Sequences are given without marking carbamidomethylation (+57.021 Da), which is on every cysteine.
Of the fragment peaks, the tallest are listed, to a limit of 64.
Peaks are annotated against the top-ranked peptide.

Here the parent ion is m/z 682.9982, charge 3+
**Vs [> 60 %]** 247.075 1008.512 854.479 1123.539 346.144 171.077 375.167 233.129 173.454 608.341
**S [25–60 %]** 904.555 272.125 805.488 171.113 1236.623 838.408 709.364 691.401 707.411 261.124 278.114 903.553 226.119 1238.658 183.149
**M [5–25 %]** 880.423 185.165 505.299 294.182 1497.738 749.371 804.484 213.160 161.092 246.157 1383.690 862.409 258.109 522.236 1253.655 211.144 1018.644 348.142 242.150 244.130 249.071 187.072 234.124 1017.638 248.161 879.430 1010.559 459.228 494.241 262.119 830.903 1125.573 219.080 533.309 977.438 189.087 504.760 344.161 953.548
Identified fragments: y5 at 709.36, y6 +E at 838.41, y8 +GL at 1008.51, y8^2 at 504.76, y9 +D at 1123.54, y10 +L at 1236.62, y11 +F at 1383.69, y12 +N at 1497.74, y12^2 at 749.37, y13^2 +Y at 830.90, y14^2 +P at 879.43, b2 +ST at 189.09, y2-18 at 244.13, b2-18 at 171.08, b3-18 at 272.13, a2 at 161.09, PYN internal at 375.17, PYNF internal at 522.24
Match: STTPYNFLDGLEQRYDK
Match probability: 99%
Elemental formula: C91H135N23O31
Monoisotopic mass: 2045.9694 Da
Mass error: +1.6 ppm
Bonds covered: 10 of 16
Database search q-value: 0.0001
Protein: Autotransporter beta-domain protein (HMPREF0397_1159, D5RD74)

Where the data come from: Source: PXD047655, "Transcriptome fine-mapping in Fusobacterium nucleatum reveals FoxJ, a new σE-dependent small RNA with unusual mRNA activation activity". Material from Fusobacterium nucleatum subsp. nucleatum ATCC 23726 was analysed. Experimental condition: strain: ATCC 23726; material: cells; genome: NZ_CP028109.1. The sample was digested using trypsin. Instrument used: Orbitrap Fusion. Fragmentation used: HCD.